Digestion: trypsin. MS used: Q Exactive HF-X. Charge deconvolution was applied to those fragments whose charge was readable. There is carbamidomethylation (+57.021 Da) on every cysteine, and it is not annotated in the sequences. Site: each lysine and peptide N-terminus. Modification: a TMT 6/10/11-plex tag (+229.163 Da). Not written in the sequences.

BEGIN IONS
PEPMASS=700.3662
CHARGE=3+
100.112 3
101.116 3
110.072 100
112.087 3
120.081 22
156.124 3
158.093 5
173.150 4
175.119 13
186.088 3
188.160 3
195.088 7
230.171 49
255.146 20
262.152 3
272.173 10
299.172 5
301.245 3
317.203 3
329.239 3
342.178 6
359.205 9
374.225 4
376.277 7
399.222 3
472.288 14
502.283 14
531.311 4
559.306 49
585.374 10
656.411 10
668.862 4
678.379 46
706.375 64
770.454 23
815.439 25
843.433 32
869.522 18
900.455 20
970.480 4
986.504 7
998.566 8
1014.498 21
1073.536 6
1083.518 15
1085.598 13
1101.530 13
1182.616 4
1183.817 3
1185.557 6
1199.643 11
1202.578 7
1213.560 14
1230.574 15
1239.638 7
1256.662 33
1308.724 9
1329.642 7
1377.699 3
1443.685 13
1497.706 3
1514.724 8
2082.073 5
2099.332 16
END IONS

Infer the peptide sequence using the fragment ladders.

Given a precursor m/z of 700.3662 and a charge of 3+, the neutral mass equals 2098.077 Da.

y ladder, starting at 19.018 for water plus a proton, read from the C-terminus:
y1 175.119: +156.101 = R
y2 272.173: +97.054 = P
y3 359.205: +87.032 = S
y4 472.288: +113.083 = L/I
y5 585.374: +113.086 = L/I
y6 656.411: +71.037 = A
y7 770.454: +114.043 = N
y8 869.522: +99.068 = V
y9 998.566: +129.044 = E
y10 1085.598: +87.032 = S
y11 1199.643: +114.045 = N
y12 1256.662: +57.019 = G
Taking the last y ion from MH+ leaves 842.42 = a gap (residues unknown)

From the N-terminus, the b series, with one proton (1.007) as its origin:
b1 317.203: +316.196 = S with the terminal +229.16
b2 374.225: +57.022 = G
b3 502.283: +128.058 = Q
b4 559.306: +57.023 = G
b5 706.375: +147.069 = F
b6 843.433: +137.058 = H
b7 900.455: +57.022 = G
b8 1014.498: +114.043 = N
b9 1101.530: +87.032 = S
b10 1230.574: +129.044 = E
b11 1329.642: +99.068 = V
b12 1443.685: +114.043 = N
b13 1514.724: +71.039 = A

Result: SGQGFHGNSEVNAILSPR, 2098.076 Da (calculated). Caveat: nothing in these steps tells L from I.

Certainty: secure, 99%
Fragment ions: immonium H = 110.072 | immonium R-NH3 = 112.087 | immonium F = 120.081 | y1-NH3 = 158.093 | y1 = 175.119 | internal GQ = 186.088 | internal HG = 195.088 | whole tag = 230.171 | y2-NH3 = 255.146 | y2 = 272.173 | internal NAI = 299.172 | b1 = 317.203 | y3-NH3 = 342.178 | y3 = 359.205 | b2 = 374.225 | y4 = 472.288 | b3 = 502.283 | a4 = 531.311 | b4 = 559.306 | y5 = 585.374 | y6 = 656.411 | a5 = 678.379 | b5 = 706.375 | y7 = 770.454 | a6 = 815.439 | b6 = 843.433 | y8 = 869.522 | b7 = 900.455 | a8 = 986.504 | y9 = 998.566 | b8 = 1014.498 | a9 = 1073.536 | b9-H2O = 1083.518 | y10 = 1085.598 | b9 = 1101.530 | y11-NH3 = 1182.616 | y11 = 1199.643 | a10 = 1202.578 | b10 = 1230.574 | y12-NH3 = 1239.638 | y12 = 1256.662 | b11 = 1329.642 | b12 = 1443.685 | b13-NH3 = 1497.706 | b13 = 1514.724